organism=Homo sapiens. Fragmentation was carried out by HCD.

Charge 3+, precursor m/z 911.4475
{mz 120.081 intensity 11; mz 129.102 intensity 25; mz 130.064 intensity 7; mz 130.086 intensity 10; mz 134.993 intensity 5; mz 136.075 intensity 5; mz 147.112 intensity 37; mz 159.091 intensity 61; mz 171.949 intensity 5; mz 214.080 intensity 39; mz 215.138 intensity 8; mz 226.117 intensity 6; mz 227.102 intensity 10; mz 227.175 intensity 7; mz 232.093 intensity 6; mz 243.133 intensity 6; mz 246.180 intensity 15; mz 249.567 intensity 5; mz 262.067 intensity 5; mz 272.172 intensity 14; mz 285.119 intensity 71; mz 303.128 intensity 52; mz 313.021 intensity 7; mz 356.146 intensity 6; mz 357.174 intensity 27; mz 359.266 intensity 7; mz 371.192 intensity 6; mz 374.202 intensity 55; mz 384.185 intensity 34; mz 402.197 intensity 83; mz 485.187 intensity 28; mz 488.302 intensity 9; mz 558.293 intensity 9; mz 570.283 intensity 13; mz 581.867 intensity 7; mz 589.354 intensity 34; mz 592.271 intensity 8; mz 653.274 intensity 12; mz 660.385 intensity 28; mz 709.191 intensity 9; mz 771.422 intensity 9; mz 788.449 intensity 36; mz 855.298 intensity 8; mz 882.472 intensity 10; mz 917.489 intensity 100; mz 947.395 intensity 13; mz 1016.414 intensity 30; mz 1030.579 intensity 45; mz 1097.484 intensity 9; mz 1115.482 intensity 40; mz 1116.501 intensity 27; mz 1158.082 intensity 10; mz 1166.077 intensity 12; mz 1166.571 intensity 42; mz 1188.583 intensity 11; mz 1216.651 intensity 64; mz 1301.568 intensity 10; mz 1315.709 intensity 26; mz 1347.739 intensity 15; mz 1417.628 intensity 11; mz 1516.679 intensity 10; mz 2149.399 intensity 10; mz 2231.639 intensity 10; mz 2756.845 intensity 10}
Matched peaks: y1 +K (147.112), y2 +V (246.180), y3 +I (359.266), y4 +E (488.302), y5 +T (589.354), y6 +A (660.385), y7 +Q (788.449), y8 +E (917.489), y9 +L (1030.579), y10 +W (1216.651), y11 +V (1315.709), y20²⁺ (1166.077), b3 +SGS (232.093), b4 +A (303.128), b5 +V (402.197), b7 +PA (570.283), b14 (1417.628), b15 +V (1516.679), y1-H2O (129.102), y1-NH3 (130.086), y7-NH3 (771.422), b3-H2O (214.080), b4-H2O (285.119), b5-H2O (384.185), a5 (374.202), int(LE-CO) (215.138), int(PE) (227.102), int(LE) (243.133), int(PEE) (356.146), int(LEQ) (371.192), int(PEEE) (485.187), int(PAPEEE) (653.274), imm(F) (120.081), imm(W) (159.091)
Rank 1: SGSAVPAPEEESFEVWLEQATEIVK
Estimated probability: 99%
Calculated monoisotopic mass: 2731.3229 Da; Precursor mass error: -0.8 ppm; Matched intensity: 72%; Bond coverage: 15 of 24; Order not fixed by the main ion series: S1-S3, P6-A7, P8-E14